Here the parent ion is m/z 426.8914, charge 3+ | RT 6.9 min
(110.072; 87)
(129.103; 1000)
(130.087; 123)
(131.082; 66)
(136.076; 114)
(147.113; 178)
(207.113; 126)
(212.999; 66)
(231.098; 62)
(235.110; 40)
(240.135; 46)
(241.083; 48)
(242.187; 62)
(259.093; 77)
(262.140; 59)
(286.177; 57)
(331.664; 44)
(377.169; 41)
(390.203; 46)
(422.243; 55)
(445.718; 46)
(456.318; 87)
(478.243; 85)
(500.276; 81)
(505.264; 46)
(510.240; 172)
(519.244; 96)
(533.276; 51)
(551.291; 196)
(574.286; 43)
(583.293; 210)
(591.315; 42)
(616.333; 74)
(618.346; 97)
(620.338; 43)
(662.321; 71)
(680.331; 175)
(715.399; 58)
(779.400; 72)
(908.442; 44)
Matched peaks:
129.10 → y1-H2O
583.29 → y9^2
551.29 → y4
147.11 → y1
680.33 → y5
510.24 → y8-H2O^2
130.09 → y1-NH3
519.24 → y8^2
500.28 → b4
259.09 → EE internal
616.33 → y5-CH4SO
779.40 → y6
662.32 → y5-H2O
242.19 → b2
231.10 → EE-CO internal
715.40 → y6-CH4SO
422.24 → y3
533.28 → y4-H2O
241.08 → EE-H2O internal
445.72 → y7-H2O^2
390.20 → y6^2
331.66 → y5-H2O^2
908.44 → y7
574.29 → y9-H2O^2
Interpretation: LKEEVEEM[+15.9949]KK
Assignment confidence: very strong
Molecular formula: C54H95N13O20S
Monoisotopic mass: 1277.6537 Da
Precursor mass error: -1.0 ppm
Matched intensity: 74%
Bond coverage: 8 of 9
Source protein: C-1-tetrahydrofolate synthase, cytoplasmic (mthfd1b, Q7ZVV5)
Residues: 19-28
Protein's organism: Danio rerio
Order not fixed by the main ion series: M8-K9

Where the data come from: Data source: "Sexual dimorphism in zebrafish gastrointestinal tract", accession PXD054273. The sample was taken from Danio rerio. Sample conditions: material: gastrointestinal tract. Proteolysis was carried out with trypsin. The peptide ions were fragmented by HCD; the mass spectrometer was Q Exactive HF.